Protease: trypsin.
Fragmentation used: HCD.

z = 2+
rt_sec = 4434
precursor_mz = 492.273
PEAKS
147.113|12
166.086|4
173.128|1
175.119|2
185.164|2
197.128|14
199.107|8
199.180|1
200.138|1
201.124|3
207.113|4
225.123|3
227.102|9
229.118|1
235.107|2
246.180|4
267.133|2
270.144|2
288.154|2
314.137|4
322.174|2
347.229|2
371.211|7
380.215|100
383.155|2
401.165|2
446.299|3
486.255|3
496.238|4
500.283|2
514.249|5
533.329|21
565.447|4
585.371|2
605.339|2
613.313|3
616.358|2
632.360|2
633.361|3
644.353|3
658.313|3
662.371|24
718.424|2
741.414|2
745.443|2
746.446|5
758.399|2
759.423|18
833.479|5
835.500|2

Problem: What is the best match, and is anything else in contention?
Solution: [Gln->pyro-Glu]-QLPESSLVK
Conf.: 0.99

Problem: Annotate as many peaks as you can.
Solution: 147.113 y1 | 173.128 internal SL-CO | 197.128 a2 | 199.107 internal PE-CO | 201.124 internal SL | 207.113 b2-H2O | 225.123 b2 | 227.102 internal PE | 246.180 y2 | 270.144 internal SSL-H2O | 288.154 internal SSL | 314.137 internal PES | 322.174 b3 | 371.211 y7-H2O 2+ | 380.215 y7 2+ | 401.165 internal PESS | 446.299 y4 | 514.249 internal PESSL | 533.329 y5 | 662.371 y6 | 741.414 y7-H2O | 759.423 y7